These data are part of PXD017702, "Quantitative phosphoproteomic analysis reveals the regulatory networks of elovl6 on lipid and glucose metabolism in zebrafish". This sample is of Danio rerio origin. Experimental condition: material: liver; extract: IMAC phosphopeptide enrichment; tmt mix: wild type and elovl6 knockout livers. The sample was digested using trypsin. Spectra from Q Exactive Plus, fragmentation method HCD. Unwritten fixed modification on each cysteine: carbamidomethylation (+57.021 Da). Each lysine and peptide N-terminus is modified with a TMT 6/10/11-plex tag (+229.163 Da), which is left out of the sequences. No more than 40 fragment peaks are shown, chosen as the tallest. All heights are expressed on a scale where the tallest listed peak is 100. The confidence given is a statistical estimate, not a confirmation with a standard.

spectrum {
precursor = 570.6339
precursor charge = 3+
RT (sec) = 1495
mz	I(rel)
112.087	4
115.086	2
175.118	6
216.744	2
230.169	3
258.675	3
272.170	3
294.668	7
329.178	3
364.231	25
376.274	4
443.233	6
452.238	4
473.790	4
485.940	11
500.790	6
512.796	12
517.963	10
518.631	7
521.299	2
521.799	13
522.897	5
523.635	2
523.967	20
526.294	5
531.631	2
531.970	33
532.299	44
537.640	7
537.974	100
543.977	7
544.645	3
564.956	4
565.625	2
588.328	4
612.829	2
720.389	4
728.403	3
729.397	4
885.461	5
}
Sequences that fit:
* SRDS[Phospho]LDSLRVPR - probable
Modifications: phosphorylation on S4
Intensity explained: 46%
From protein: Adenylosuccinate synthetase (adssl, A0A8M1P7Y0)
Protein positions: 25-36
Protein's organism: Danio rerio
Precursor neutral mass: 1708.880 Da
Fragment matches: 112.087 imm R-NH3, 175.118 y1, 230.169 cleaved tag, 272.170 y2, 294.668 b3++, 329.178 b4-H3PO4++, 364.231 y6++, 443.233 b6-H3PO4++, 512.796 y9-H3PO4++, 537.974 precursor-H3PO4+++, 564.956 precursor-NH3+++, 588.328 b3, 885.461 b6-H3PO4